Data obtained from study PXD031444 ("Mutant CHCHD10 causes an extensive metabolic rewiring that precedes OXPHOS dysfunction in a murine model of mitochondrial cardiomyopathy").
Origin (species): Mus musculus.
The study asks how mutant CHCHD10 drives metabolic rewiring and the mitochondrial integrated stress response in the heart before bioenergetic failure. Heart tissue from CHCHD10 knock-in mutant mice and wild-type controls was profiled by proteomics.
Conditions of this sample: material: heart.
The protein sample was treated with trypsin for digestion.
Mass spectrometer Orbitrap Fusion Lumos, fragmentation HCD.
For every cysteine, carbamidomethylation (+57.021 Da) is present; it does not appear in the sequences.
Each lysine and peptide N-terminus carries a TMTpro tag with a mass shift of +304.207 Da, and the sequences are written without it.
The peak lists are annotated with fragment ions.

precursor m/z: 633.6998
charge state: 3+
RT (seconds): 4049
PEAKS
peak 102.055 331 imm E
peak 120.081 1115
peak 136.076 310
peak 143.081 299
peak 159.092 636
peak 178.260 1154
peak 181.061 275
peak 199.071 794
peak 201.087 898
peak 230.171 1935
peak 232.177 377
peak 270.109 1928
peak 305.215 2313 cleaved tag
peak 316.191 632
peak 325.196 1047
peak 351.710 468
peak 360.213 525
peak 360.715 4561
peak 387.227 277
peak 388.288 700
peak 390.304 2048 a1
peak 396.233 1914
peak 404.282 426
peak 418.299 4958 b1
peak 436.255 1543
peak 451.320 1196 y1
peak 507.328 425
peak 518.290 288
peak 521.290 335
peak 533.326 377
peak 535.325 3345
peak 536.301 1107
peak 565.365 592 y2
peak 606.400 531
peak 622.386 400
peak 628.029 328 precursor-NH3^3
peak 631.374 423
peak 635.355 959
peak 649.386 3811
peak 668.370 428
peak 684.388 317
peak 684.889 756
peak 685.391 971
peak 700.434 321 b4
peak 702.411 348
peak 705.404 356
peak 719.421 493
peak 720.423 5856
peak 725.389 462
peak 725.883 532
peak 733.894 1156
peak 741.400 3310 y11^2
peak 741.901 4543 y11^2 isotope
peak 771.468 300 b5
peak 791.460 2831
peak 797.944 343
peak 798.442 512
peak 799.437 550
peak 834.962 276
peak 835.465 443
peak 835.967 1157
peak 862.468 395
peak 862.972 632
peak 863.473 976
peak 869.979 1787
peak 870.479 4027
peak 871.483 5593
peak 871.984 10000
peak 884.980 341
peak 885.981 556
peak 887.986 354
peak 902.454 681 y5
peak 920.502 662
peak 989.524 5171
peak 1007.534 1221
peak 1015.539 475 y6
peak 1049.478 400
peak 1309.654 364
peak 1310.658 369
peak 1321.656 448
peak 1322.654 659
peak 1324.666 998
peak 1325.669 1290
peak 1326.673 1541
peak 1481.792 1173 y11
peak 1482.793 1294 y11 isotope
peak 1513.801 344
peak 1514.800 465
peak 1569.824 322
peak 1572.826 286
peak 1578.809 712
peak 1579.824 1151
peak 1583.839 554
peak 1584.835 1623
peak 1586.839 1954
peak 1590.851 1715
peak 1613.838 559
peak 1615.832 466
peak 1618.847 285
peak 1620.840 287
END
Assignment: LPANALLGEENK with a sodium ion in place of a proton (+21.982 Da); the site is not settled
Confidence: tentative
Other candidates: none
Neutral mass: 1898.078 Da